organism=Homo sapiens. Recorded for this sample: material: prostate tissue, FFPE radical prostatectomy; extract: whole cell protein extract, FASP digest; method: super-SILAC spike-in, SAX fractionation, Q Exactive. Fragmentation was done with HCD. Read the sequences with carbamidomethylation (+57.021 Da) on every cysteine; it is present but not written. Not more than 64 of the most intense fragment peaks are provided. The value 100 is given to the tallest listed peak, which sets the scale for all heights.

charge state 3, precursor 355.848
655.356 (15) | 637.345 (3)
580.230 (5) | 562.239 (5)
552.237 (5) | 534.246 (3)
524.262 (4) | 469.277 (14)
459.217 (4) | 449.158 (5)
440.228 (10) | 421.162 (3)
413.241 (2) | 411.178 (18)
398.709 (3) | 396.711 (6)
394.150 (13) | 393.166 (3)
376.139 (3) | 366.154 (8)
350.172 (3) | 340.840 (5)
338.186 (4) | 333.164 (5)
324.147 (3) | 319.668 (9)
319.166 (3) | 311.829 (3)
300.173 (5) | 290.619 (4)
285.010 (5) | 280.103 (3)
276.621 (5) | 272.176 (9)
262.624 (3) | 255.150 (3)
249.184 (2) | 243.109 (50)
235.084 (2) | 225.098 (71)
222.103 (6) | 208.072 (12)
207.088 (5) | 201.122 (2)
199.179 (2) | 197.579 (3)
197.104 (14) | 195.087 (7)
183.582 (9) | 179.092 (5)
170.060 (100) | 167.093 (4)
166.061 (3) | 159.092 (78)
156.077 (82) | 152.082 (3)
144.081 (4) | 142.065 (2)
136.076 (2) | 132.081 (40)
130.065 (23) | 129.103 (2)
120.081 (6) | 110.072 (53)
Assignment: WSHWILSH
Probability correct: 0.99
Close rivals: none close
Mods: none | Formula: C52H68N14O11 | Monoisotopic mass: 1064.5192 Da | Matched intensity: 54% | Bond coverage: 6 of 7
Annotated peaks: 110.072 immonium H, 156.077 y1, 159.092 immonium W, 201.122 LS internal, 225.098 y2-H2O, 243.109 y2, 272.176 WI-CO internal, 300.173 WI internal, 324.147 HW internal, 338.186 y3-H2O, 350.172 precursor-NH3+++, 393.166 b3-H2O, 396.711 y6++, 411.178 b3, 440.228 y7++, 469.277 y4, 524.262 SHWI internal, 637.345 y5-H2O, 655.356 y5